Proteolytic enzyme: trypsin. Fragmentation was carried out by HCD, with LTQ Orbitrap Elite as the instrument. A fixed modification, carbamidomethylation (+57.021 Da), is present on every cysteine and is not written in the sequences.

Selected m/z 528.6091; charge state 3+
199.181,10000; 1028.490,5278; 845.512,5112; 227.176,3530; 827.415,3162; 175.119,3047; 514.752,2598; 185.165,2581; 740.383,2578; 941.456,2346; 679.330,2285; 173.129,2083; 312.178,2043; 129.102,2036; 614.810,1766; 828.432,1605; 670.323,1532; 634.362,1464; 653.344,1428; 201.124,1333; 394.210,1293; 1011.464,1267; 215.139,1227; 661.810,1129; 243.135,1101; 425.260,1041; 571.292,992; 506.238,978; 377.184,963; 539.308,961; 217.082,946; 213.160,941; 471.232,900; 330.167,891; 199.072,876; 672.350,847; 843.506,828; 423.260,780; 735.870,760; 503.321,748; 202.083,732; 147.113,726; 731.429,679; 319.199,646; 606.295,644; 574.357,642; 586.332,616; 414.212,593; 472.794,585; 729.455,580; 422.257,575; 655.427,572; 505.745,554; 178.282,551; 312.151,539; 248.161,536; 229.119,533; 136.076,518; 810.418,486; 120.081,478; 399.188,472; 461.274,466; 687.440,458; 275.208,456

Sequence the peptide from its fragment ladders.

Since the precursor at m/z 528.6091 has charge 3+, its neutral mass is 1582.805 Da.

y series, read from the C-terminus, beginning at water plus a proton (19.018):
y1 175.119: +156.101 = R
y2 312.178: +137.059 = H
y3 425.260: +113.082 = L/I
y4 539.308: +114.048 = N
y5 653.344: +114.036 = N
y6 740.383: +87.039 = S
y7 827.415: +87.032 = S
y8 941.456: +114.041 = N
y9 1028.490: +87.034 = S
Last y ion to whole peptide (MH+): 555.32 = unidentified residues

Together the steps give [555.32]SNSSNNLHR, with each open stretch written as its mass. Leu and Ile weigh the same, so both are written L.

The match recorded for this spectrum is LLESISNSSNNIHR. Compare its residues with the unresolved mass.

- LLESI: calculated 555.327, observed 555.32
Total: 1582.806 Da calculated, 1582.805 Da from the precursor.

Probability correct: 0.99
What each peak is: 173.129 -> int SI-CO, 175.119 -> y1, 199.072 -> int ES-H2O, 199.181 -> a2, 201.124 -> int SI, 202.083 -> int SN, 215.139 -> int LE-CO, 217.082 -> int ES, 227.176 -> b2, 243.135 -> int LE, 312.178 -> y2, 330.167 -> int LES, 414.212 -> y7 2+, 425.260 -> y3, 471.232 -> y8 2+, 505.745 -> y9-H2O 2+, 506.238 -> y9-NH3 2+, 514.752 -> y9 2+, 539.308 -> y4, 571.292 -> y10 2+, 606.295 -> y11-NH3 2+, 614.810 -> y11 2+, 653.344 -> y5, 670.323 -> y12-H2O 2+, 679.330 -> y12 2+, 735.870 -> y13 2+, 740.383 -> y6, 827.415 -> y7, 941.456 -> y8, 1011.464 -> y9-NH3, 1028.490 -> y9